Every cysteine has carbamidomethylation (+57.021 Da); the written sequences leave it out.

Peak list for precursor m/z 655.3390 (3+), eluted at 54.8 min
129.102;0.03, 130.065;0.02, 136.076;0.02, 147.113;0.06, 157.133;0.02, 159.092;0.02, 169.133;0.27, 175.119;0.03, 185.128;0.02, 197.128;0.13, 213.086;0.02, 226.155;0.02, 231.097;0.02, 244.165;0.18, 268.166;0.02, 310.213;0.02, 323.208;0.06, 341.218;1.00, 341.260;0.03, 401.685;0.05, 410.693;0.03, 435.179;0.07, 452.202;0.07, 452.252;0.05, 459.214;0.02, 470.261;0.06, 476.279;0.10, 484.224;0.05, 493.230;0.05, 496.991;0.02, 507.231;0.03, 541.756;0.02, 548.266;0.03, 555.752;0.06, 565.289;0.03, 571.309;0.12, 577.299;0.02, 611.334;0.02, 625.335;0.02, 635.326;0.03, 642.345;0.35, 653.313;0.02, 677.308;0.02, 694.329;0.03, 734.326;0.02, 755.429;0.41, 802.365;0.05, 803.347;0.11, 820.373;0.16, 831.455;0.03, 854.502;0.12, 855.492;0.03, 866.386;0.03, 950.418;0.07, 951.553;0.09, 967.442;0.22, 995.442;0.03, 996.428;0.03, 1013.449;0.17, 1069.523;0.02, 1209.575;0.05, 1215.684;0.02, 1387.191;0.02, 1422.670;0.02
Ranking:
1. QWHLEGS[Formyl]FPVLATEPPK: 85%
2. something unlisted: 15%
PTMs: formylation on S7
Precursor error: +5.7 ppm
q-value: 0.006
Organism: Homo sapiens
Measured neutral mass: 1962.995 Da
Residues whose order the peaks leave open: Q1-H3, G6-S7
Annotated peaks:
129.102: y1-H2O
147.113: y1
157.133: int(LA-CO)
159.092: imm W
169.133: int(PV-CO)
185.128: int(LA)
197.128: int(PV)
213.086: int(TE-H2O)
226.155: y2-H2O
231.097: int(TE)
244.165: y2
310.213: int(PVL)
323.208: y3-H2O
341.218: y3
435.179: b3-NH3
452.202: b3
452.252: y4-H2O
470.261: y4
476.279: y9++
507.231: b8++
548.266: b4-NH3
555.752: b9++
565.289: b4
571.309: y5
642.345: y6
653.313: b11-NH3++
677.308: b5-NH3
694.329: b5
734.326: b6-NH3
755.429: y7
854.502: y8
866.386: b7
951.553: y9
995.442: b8-H2O
996.428: b8-NH3
1013.449: b8
1209.575: b10

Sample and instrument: Species sampled: Homo sapiens. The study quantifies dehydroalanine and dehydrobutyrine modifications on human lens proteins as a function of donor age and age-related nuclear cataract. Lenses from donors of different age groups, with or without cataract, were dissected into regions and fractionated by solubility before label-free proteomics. Sample conditions: material: lens fiber cells; extract: urea-insoluble fraction; lens region: outer nucleus. Protein digestion was performed with trypsin. Data were collected with HCD fragmentation on Q Exactive.